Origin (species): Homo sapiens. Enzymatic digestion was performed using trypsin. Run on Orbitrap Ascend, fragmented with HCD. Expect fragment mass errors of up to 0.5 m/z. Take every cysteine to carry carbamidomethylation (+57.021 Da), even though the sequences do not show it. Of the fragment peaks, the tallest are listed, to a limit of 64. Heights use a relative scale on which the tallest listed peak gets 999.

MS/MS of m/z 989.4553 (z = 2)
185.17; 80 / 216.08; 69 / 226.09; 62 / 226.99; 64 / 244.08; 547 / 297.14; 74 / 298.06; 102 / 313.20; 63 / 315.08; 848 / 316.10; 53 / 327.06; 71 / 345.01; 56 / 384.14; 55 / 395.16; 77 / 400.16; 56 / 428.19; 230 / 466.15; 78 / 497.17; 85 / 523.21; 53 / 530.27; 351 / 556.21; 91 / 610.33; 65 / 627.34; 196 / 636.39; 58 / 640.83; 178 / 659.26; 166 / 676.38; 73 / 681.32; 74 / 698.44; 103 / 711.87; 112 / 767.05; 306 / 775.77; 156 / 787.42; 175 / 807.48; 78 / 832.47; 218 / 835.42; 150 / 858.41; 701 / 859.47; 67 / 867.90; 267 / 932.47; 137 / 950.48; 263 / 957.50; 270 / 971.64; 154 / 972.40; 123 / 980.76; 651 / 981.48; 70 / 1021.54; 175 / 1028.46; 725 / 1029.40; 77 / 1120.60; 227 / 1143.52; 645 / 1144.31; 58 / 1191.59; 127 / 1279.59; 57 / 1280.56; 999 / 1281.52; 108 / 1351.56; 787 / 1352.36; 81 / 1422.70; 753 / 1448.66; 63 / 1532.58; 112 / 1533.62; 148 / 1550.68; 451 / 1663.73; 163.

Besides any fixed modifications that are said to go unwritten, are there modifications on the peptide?
Yes. Modification list: a heavy SILAC label on R18.

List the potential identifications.
NEAIQAAHDAVAQEGQCR(+10.01)
Match confidence: firm

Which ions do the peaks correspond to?
  185.17 y1+
  216.08 a2+
  226.09 b2-H2O+
  226.99 b2-NH3+
  244.08 b2+
  297.14 b3-H2O+
  298.06 b3-NH3+
  315.08 b3+
  327.06 y2-H2O+
  400.16 a4+
  428.19 b4+
  530.27 y4+
  556.21 b5+
  610.33 b6-NH3+
  627.34 b6+
  640.83 y11++
  659.26 y5+
  676.38 y12++
  681.32 b7-NH3+
  698.44 b7+
  711.87 y13++
  767.05 y14-H2O++
  775.77 y14++
  787.42 y6+
  807.48 a8+
  832.47 y15++
  835.42 b8+
  858.41 y7+
  859.47 y7+ 13C
  867.90 y16++
  932.47 b9-H2O+ or y17++
  950.48 b9+
  957.50 y8+
  980.76 precursor-H2O++
  1021.54 b10+
  1028.46 y9+
  1029.40 y9+ 13C
  1120.60 b11+
  1143.52 y10+
  1191.59 b12+
  1280.56 y11+
  1281.52 y11+ 13C
  1351.56 y12+
  1352.36 y12+ 13C
  1422.70 y13+
  1448.66 b14+
  1533.62 y14-NH3+
  1550.68 y14+
  1663.73 y15+